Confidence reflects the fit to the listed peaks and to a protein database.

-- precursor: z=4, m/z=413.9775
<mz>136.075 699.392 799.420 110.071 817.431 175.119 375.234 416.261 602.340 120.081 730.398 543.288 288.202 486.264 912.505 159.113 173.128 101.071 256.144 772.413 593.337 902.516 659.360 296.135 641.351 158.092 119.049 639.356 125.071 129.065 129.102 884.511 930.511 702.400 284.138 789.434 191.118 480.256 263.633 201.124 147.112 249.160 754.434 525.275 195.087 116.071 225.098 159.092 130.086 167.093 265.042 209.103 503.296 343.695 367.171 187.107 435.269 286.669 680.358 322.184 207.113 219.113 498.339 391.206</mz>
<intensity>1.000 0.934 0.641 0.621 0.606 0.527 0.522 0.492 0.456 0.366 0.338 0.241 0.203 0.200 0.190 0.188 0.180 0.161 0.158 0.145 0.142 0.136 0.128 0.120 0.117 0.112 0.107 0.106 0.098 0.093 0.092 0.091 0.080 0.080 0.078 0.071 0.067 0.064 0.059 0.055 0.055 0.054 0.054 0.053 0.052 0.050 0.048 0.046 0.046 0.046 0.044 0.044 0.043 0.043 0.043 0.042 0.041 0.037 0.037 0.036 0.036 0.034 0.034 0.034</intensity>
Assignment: TGHALLHSLYGQSLR
Certainty: near certain, 99%
Molecular formula: C73H117N23O21; Precursor error: +0.9 ppm; Explained intensity: 60%; Backbone bonds with an ion: 11 of 14; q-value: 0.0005; Protein match: Succinate dehydrogenase [ubiquinone] flavoprotein subunit, mitochondrial (DASC09_063460, A0AAV5QX09); Location: 193-207; Neutral mass: 1651.881 Da
What each peak is:
* 136.075 = Y immonium
* 799.420 = b8-H2O
* 110.071 = H immonium
* 817.431 = b8
* 175.119 = y1
* 375.234 = y3
* 730.398 = b7
* 543.288 = y5-NH3
* 288.202 = y2
* 486.264 = y4-NH3
* 912.505 = b9-H2O
* 173.128 = int(SL-CO)
* 101.071 = Q immonium
* 593.337 = b6
* 902.516 = a9
* 296.135 = b3
* 158.092 = y1-NH3
* 930.511 = b9
* 702.400 = a7
* 789.434 = a8
* 480.256 = b5
* 201.124 = int(SL)
* 195.087 = int(GH)
* 225.098 = int(HS)
* 167.093 = int(GH-CO)
* 209.103 = int(HA)
* 503.296 = y4
* 367.171 = b4
* 435.269 = int(HALL)
* 322.184 = int(HAL)

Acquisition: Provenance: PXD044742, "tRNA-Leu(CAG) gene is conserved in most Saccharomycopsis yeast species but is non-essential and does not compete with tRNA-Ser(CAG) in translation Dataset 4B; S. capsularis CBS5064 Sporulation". Taxonomy: Saccharomycopsis capsularis. Conditions of this sample: strain: CBS 5064; material: cells; treatment: sporulation conditions; medium: YM agar; time: 24 days at 25 °C. Protein digestion was performed with trypsin. Instrument = Q Exactive. Fragment peaks have been charge-reduced to 1+ wherever their charge could be determined.